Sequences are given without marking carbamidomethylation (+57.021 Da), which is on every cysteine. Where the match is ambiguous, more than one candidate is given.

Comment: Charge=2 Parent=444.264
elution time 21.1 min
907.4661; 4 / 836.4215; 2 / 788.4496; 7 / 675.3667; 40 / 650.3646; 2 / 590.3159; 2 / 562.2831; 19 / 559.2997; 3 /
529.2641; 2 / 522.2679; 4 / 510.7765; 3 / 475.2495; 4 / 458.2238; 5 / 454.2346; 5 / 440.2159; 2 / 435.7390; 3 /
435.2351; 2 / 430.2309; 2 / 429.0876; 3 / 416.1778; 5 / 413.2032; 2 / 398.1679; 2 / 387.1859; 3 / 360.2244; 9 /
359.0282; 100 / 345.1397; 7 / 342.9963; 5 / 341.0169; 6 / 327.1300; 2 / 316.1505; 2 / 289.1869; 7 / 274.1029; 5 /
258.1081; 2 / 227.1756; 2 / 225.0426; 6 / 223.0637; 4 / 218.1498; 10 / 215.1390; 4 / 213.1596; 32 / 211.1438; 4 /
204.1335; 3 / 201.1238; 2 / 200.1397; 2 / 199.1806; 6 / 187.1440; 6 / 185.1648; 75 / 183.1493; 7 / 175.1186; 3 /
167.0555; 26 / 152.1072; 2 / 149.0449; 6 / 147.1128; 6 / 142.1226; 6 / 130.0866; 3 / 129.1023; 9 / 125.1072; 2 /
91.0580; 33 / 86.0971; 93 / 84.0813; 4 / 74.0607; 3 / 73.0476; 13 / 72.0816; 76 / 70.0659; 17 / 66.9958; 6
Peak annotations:
147.1128 → y1
218.1498 → y2
289.1869 → y3
360.2244 → y4
475.2495 → y5
562.2831 → y6
675.3667 → y7
788.4496 → y8
213.1596 → b2
129.1023 → y1-H2O
130.0866 → y1-NH3
200.1397 → y2-H2O
201.1238 → y2-NH3
458.2238 → y5-NH3
185.1648 → a2
199.1806 → internal LL-CO
227.1756 → internal LL
258.1081 → internal DAA
274.1029 → internal SDA
316.1505 → internal LSD
345.1397 → internal SDAA
387.1859 → internal LSDA
72.0816 → Imm-V
84.0813 → Imm-K-NH3
86.0971 → Imm-L/I
Match: VLLSDAAAK (high)
Modifications: none
Chemical formula: C39H70N10O13
Share of listed intensity explained: 58%
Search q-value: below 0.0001
Protein match: Aconitate hydratase (acnA, A0A0H3CE29)
Protein positions: 387-395
Taxon: Caulobacter vibrioides
Precursor neutral mass: 886.513 Da
Order not fixed by the main ion series: none

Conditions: Biological source: Caulobacter vibrioides. Experimental condition: strain: NA1000 derivative; material: cells; extract: anti-FLAG co-immunoprecipitation after formaldehyde crosslinking. enzyme=trypsin. Spectra were recorded on Q Exactive Plus using HCD fragmentation.